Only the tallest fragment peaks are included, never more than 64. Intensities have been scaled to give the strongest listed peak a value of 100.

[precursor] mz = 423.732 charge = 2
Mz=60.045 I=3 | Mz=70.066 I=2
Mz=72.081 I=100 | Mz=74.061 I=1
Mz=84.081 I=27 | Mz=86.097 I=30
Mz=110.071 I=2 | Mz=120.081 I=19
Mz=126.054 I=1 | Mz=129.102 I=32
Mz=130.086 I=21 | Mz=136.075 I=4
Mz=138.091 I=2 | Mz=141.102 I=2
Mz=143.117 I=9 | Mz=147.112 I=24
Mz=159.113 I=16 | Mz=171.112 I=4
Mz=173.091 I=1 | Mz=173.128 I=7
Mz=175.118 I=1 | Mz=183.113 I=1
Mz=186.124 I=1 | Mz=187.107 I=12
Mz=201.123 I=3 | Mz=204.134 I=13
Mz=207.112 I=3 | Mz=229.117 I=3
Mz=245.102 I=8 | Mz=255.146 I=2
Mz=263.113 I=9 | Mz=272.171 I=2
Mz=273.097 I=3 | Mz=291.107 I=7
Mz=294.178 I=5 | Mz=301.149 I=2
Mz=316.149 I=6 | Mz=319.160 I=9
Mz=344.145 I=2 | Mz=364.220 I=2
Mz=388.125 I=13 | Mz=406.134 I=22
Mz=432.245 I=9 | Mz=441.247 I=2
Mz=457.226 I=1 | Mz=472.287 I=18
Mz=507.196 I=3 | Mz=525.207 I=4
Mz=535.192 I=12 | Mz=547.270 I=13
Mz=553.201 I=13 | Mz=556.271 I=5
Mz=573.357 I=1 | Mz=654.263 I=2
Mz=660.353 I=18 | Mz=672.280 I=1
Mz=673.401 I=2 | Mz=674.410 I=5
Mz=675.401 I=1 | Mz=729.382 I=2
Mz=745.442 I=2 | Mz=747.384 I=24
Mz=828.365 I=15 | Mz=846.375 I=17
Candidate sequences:
- VSLDLDGK (prob. 0.99)
Monoisotopic mass: 845.4494 Da | Bond coverage: 7 of 7 | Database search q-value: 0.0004 | Neutral mass: 845.449 Da | Stretches of unproven order: none
Ion assignments:
60.045 immonium S
72.081 immonium V
84.081 immonium K-NH3
86.097 immonium L/I
129.102 y(1)-H2O+
130.086 y(1)-NH3+
147.112 y(1)+
159.113 a(2)+
173.128 SL-CO internal
183.113 SL-H2O internal
186.124 y(2)-H2O+
187.107 b(2)+
201.123 SL internal
204.134 y(2)+
229.117 LD internal
301.149 y(3)-H2O+
316.149 SLD internal
319.160 y(3)+
344.145 DLD internal
432.245 y(4)+
457.226 LDLD internal
547.270 y(5)+
660.353 y(6)+
729.382 y(7)-H2O+
747.384 y(7)+

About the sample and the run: In terms of species, the sample is from Flavobacterium johnsoniae. Recorded for this sample: strain: CJ1827 (streptomycin-resistant derivative of ATCC 17061); material: cell lysate; medium: Casitone Yeast Extract (CYE); extract: anti-GFP co-immunoprecipitation after DSSO cross-linking. Cleaved with trypsin. The instrument in this experiment was Q Exactive Plus. Fragment peaks have been charge-reduced to 1+ wherever their charge could be determined.